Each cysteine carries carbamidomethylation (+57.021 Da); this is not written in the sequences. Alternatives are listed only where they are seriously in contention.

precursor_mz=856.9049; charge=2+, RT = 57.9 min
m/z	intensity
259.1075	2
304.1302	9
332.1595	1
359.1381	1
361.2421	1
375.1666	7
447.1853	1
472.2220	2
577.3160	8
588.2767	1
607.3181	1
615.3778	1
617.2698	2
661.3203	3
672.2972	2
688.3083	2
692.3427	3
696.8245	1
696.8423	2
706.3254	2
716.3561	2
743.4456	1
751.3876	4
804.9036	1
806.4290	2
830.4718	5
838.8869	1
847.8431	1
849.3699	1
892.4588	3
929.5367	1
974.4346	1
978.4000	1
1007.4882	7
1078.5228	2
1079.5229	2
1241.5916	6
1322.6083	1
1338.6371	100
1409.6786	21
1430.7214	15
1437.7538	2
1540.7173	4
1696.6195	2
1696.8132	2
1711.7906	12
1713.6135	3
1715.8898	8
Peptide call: TAMAPYADSLDSETLK (prob. 99%)
PTMs: none
Precursor error: -1.3 ppm
Matched intensity: 70%
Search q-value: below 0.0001
Neutral mass: 1711.795 Da
Residues whose order the peaks leave open: T1-A2, S9-L10, S12-E13, T14-K16
Fragment assignments:
259.1075	2	unassigned
304.1302	9	b3
332.1595	1	internal APY
359.1381	1	unassigned
361.2421	1	y3
375.1666	7	b4
447.1853	1	internal PYAD
472.2220	2	b5
577.3160	8	y5
588.2767	1	unassigned
607.3181	1	unassigned
615.3778	1	unassigned
617.2698	2	b6-H2O
661.3203	3	y12-NH3++
672.2972	2	unassigned
688.3083	2	b7-H2O
692.3427	3	y6
696.8245	1	y13-NH3++
696.8423	2	unassigned
706.3254	2	b7
716.3561	2	unassigned
743.4456	1	unassigned
751.3876	4	unassigned
804.9036	1	unassigned
806.4290	2	unassigned
830.4718	5	unassigned
838.8869	1	unassigned
847.8431	1	unassigned
849.3699	1	unassigned
892.4588	3	y8
929.5367	1	unassigned
974.4346	1	unassigned
978.4000	1	unassigned
1007.4882	7	y9
1078.5228	2	y10
1079.5229	2	y10 isotope
1241.5916	6	y11
1322.6083	1	unassigned
1338.6371	100	y12
1409.6786	21	y13
1430.7214	15	unassigned
1437.7538	2	unassigned
1540.7173	4	y14
1696.6195	2	unassigned
1696.8132	2	unassigned
1711.7906	12	unassigned
1713.6135	3	unassigned
1715.8898	8	unassigned

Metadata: Proteins were digested with trypsin. MS instrument: timsTOF Pro.